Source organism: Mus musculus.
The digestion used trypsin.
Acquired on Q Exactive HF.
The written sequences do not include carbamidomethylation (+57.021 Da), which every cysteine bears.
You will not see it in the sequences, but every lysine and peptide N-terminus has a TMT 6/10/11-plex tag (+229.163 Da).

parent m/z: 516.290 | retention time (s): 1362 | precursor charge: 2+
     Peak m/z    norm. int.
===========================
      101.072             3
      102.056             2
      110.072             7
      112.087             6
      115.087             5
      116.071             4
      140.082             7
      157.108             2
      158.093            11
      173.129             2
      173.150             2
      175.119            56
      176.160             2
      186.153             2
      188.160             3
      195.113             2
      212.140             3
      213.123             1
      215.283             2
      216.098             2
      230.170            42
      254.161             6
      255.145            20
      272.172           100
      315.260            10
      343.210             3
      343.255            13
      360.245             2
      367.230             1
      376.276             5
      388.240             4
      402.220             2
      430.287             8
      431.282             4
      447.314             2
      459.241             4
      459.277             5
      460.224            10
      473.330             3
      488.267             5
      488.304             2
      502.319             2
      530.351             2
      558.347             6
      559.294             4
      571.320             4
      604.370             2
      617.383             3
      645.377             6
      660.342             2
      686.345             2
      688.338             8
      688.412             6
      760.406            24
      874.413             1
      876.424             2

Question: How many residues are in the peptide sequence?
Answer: The peptide has 7 residues.

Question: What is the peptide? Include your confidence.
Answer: LSQSDPR (almost certain, 98%)

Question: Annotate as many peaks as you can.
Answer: 101.072 -> imm. Q, 112.087 -> imm. R-NH3, 157.108 -> y1-H2O, 158.093 -> y1-NH3, 175.119 -> y1, 216.098 -> int. SQ, 230.170 -> tag ion, 254.161 -> y2-H2O, 255.145 -> y2-NH3, 272.172 -> y2, 315.260 -> a1, 343.255 -> b1, 430.287 -> b2, 530.351 -> a3, 558.347 -> b3, 617.383 -> a4, 645.377 -> b4, 760.406 -> b5

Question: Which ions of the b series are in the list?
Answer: b1, b2, b3, b4 and b5.

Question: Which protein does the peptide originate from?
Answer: Hypoxia-inducible factor 1-alpha inhibitor (Hif1an, Q8BLR9), residues 45 to 51.

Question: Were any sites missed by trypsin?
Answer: No site was missed.